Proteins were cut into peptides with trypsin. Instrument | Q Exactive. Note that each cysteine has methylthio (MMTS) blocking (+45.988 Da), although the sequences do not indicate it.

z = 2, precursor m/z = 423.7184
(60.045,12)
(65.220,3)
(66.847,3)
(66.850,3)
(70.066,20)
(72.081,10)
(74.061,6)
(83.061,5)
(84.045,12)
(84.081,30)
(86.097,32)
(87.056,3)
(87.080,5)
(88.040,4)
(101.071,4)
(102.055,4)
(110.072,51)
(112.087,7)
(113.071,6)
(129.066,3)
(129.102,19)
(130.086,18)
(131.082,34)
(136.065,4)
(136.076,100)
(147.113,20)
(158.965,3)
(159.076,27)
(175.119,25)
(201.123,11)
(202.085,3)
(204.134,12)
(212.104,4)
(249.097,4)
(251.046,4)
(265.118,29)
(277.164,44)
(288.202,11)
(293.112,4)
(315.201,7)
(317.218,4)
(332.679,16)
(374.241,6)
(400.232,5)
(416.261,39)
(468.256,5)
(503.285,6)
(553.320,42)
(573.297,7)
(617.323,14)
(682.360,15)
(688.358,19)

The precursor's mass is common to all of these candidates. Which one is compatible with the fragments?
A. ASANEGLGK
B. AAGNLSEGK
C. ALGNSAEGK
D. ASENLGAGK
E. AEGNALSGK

A fits best.

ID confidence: 99%
Fragment ions:
147.113,y1
204.134,y2
317.218,y3
374.241,y4
503.285,y5
617.323,y6
688.358,y7
159.076,b2
129.102,y1-H2O
130.086,y1-NH3
212.104,b3-H2O
131.082,a2
60.045,Imm-S
84.045,Imm-E-H2O
84.081,Imm-K-NH3
86.097,Imm-L/I
87.056,Imm-N
102.055,Imm-E